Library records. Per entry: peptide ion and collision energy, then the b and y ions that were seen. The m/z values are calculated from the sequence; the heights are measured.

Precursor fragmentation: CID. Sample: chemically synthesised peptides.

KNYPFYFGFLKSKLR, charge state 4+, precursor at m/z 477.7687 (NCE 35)
136.074 2 imm. Y
175.119 1 y1
208.653 1 y3²⁺
211.147 1 y5³⁺
243.145 1 b2
252.134 1 b4²⁺
252.169 1 y4²⁺
288.203 1 y2
297.864 1 y7³⁺
316.216 4 y5²⁺
316.871 4 y8³⁺
325.668 2 b5²⁺
365.894 44 y9³⁺
372.758 13 y6²⁺
406.208 4 b3
407.200 9 b6²⁺
416.298 2 y3
420.248 43 y10³⁺
446.292 9 y7²⁺
469.248 2 b11³⁺
469.271 2 y11³⁺
498.259 1 b12³⁺
501.622 6 y12³⁺
503.261 33 b4
503.330 33 y4
509.245 2 b8²⁺
540.957 1 b13³⁺
548.337 78 y9²⁺
555.977 3 y13³⁺
578.652 1 b14³⁺
582.779 1 b9²⁺
593.991 5 y14³⁺
629.869 100 y10²⁺
631.425 33 y5
639.321 1 b10²⁺
650.330 38 b5
703.369 5 b11²⁺
703.403 5 y11²⁺
744.509 3 y6
751.930 9 y12²⁺
810.932 1 b13²⁺
813.393 18 b6
833.461 1 y13²⁺
891.577 1 y7
948.599 1 y8
960.461 1 b7
1017.483 1 b8
1277.635 1 b10

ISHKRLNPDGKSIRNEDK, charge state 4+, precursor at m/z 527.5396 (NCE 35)
156.097 1 b4³⁺
196.095 1 y3²⁺
201.123 1 b2
208.131 1 b5³⁺
221.114 1 y5³⁺
253.116 1 y4²⁺
262.140 14 y2
311.693 1 b5²⁺
330.517 1 y8³⁺
331.167 1 y5²⁺
338.182 2 b3
349.524 1 y9³⁺
354.533 1 b9³⁺
373.540 1 b10³⁺
387.867 1 y10³⁺
391.182 1 y3
420.218 4 y11³⁺
425.256 5 b7²⁺
431.225 8 y7²⁺
466.277 4 b4
482.944 1 b13³⁺
495.272 8 y8²⁺
495.927 8 y13³⁺
505.225 3 y4
523.783 1 y9²⁺
534.978 1 b14³⁺
547.960 8 y14³⁺
559.807 1 b10²⁺
572.992 3 b15³⁺
581.297 1 y10²⁺
622.378 4 b5
623.854 5 b11²⁺
629.823 13 y11²⁺
654.349 100 b17³⁺
665.356 14 y17³⁺
667.370 2 b12²⁺
686.844 2 y12²⁺
723.912 1 b13²⁺
735.462 1 b6
743.386 2 y13²⁺
774.410 1 y6
801.963 1 b14²⁺
821.437 1 y14²⁺
849.505 3 b7
858.984 1 b15²⁺
861.442 4 y7
885.484 1 y15²⁺
989.537 1 y8
997.530 1 y17²⁺
1046.559 1 y9
1061.585 1 b9
1118.607 1 b10
1161.586 1 y10
1258.639 1 y11

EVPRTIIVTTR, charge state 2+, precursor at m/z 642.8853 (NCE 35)
229.118 1 b2
276.167 1 y2
292.164 1 b5²⁺
295.187 1 y5²⁺
326.171 1 b3
377.214 4 y3
402.253 1 y7²⁺
405.248 1 b7²⁺
476.283 6 y4
480.303 2 y8²⁺
482.272 3 b4
505.306 1 b9²⁺
528.830 35 y9²⁺
578.364 100 y10²⁺
583.320 2 b5
589.367 9 y5
696.404 2 b6
702.451 6 y6
803.499 15 y7
809.488 6 b7
908.556 9 b8
959.600 1 y8
1009.604 3 b9
1056.652 1 y9
1110.652 6 b10